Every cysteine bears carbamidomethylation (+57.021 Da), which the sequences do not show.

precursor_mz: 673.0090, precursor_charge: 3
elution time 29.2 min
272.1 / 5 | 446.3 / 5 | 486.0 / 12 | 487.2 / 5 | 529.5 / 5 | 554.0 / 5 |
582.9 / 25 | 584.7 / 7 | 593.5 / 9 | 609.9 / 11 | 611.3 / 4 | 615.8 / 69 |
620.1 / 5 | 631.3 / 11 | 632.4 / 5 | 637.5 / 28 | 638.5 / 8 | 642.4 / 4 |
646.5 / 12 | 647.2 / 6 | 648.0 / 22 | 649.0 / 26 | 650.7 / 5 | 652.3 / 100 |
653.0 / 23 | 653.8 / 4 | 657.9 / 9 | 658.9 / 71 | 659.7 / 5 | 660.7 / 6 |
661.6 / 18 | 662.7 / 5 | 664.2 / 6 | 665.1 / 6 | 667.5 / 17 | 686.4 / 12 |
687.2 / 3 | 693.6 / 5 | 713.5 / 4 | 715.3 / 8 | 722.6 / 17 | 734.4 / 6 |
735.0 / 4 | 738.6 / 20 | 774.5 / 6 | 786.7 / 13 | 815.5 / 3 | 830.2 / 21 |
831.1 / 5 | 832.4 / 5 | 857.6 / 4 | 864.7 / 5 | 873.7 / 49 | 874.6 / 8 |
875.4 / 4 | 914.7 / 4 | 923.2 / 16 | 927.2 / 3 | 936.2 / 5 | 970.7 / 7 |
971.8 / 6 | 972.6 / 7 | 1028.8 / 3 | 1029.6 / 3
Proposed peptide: [Carbamyl]-EVSSKEEQSPVKAEVAEK
Reliability: 85%
Alternatives: none in contention
Mass error: +2.0 ppm; From protein: Microtubule-associated protein 1B (Map1b, P14873); Organism: Mus musculus
Assigned peaks: 272.1 [b2]; 486.0 [y9++]; 529.5 [y10++]; 582.9 [y16+++]; 593.5 [y11++]; 615.8 [y17+++]; 646.5 [y6]; 649.0 [y12-H2O++]; 657.9 [y12++]; 686.4 [b12++ or b6-NH3]; 722.6 [y13++]; 774.5 [y7]; 786.7 [y14++ or b14++]; 830.2 [y15++]; 832.4 [b7]; 873.7 [y16++ or y8]; 923.2 [y17++]; 936.2 [b17++]; 970.7 [y9]

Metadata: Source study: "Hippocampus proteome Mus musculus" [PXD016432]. The sample originates from Mus musculus. Protein cleavage by trypsin. Which instrument and fragmentation? Orbitrap Fusion ETD and CID. Low-resolution MS/MS; allow 0.5 m/z on fragment masses.